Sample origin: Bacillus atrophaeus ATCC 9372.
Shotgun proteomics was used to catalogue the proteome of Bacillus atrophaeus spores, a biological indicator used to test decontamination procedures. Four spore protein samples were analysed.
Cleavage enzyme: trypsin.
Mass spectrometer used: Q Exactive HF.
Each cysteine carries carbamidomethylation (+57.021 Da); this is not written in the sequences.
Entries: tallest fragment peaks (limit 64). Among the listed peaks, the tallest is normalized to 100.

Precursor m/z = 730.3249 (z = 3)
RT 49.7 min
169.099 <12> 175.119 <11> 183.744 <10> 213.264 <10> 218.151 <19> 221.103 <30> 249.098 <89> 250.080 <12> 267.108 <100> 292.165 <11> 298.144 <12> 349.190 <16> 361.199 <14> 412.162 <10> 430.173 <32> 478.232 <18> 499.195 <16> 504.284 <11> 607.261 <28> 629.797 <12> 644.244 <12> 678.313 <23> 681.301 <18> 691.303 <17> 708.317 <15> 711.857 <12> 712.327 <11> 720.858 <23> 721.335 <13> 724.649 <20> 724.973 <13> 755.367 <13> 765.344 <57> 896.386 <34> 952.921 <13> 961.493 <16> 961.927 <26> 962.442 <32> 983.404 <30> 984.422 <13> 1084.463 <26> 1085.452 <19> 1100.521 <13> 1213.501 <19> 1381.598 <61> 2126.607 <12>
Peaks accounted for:
y2	218.151
y3	349.190
y4	478.232
y6	678.313
y7	765.344
y8	896.386
y10	1084.463
y11	1213.501
y11++	607.261
y13	1381.598
y13++	691.303
y17++	961.927
b2	267.108
b3	430.173
y17-H2O++	952.921
b2-H2O	249.098
b3-H2O	412.162
b4-H2O	499.195
prec-NH3+++	724.649
int. PA	169.099
int. YK	292.165
Candidate sequences:
1) EHYSYKPAETSMSAEEMAK (0.99)
Modified residues: none | Mass error: +3.5 ppm | Species: Bacillus atrophaeus | Measured neutral mass: 2187.953 Da | Order not shown by the fragments: E1-H2, S4-K6, P7-A8, T10-S11, A14-E15, A18-K19